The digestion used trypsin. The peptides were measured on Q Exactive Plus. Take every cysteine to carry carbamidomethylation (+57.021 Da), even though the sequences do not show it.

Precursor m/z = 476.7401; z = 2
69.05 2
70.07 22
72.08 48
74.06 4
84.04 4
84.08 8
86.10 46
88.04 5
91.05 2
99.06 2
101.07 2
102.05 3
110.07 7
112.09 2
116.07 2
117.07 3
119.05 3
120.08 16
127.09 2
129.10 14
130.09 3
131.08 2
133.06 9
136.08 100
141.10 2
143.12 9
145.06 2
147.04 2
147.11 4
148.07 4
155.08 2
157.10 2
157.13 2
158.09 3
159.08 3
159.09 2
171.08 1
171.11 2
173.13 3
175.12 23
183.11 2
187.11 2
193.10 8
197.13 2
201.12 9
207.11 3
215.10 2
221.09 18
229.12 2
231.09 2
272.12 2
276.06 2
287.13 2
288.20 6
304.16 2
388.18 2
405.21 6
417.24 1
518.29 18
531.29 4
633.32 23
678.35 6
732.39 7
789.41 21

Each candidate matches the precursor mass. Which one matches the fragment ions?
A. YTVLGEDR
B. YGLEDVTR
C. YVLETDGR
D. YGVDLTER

YGVDLTER, choice D.

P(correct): 99%
Peak assignments:
immonium V	72.08
immonium T	74.06
immonium E-H2O	84.04
immonium L/I	86.10
immonium D	88.04
immonium E	102.05
immonium R-NH3	112.09
int GV-CO	129.10
immonium Y	136.08
int GV	157.10
y1-NH3	158.09
y1	175.12
int VD-CO	187.11
a2	193.10
int DL-CO	201.12
int VD	215.10
b2	221.09
int DL	229.12
int TE	231.09
int GVD	272.12
y2-NH3	287.13
y2	304.16
y3-NH3	388.18
y3	405.21
y4	518.29
y5	633.32
y6	732.39
y7	789.41